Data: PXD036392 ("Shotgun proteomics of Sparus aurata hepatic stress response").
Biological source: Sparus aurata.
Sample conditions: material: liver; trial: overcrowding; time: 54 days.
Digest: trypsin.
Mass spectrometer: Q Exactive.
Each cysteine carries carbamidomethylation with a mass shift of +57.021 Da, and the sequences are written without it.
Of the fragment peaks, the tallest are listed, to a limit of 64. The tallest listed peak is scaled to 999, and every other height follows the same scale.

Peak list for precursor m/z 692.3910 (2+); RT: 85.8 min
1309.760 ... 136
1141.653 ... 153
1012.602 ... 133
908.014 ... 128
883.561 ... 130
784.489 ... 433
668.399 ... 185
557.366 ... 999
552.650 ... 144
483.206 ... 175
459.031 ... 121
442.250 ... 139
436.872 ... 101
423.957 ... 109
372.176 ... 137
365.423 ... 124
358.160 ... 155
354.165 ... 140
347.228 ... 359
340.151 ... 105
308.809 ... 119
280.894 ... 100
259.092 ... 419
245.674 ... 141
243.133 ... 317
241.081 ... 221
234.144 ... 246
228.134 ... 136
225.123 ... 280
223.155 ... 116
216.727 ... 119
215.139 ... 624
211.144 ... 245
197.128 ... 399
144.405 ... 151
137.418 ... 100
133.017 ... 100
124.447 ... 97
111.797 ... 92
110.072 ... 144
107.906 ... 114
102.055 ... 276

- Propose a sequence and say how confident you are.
  ELEEVVQPIISK
Match confidence: 99%

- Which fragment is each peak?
  557.366  y5
215.139  a2
784.489  y7
259.092  int. EE
347.228  y3
243.133  b2
225.123  b2-H2O
102.055  a1
234.144  y2
211.144  int. PI
241.081  int. EE-H2O
668.399  y6-NH3
483.206  b4-H2O
358.160  int. EEV
1141.653  y10
354.165  b3-H2O
372.176  b3
228.134  int. VQ
1012.602  y9
883.561  y8
340.151  int. EEV-H2O

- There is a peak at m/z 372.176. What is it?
  The ion at m/z 372.176 is b3, corresponding to the first 3 residues (ELE), charge 1+.

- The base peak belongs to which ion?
  m/z 557.366 = y5; the last 5 residues (PIISK), charge 1+.

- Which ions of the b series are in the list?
  b2 and b3.

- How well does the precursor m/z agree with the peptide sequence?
  With a calculated m/z of 692.3901, the error comes to +1.3 ppm.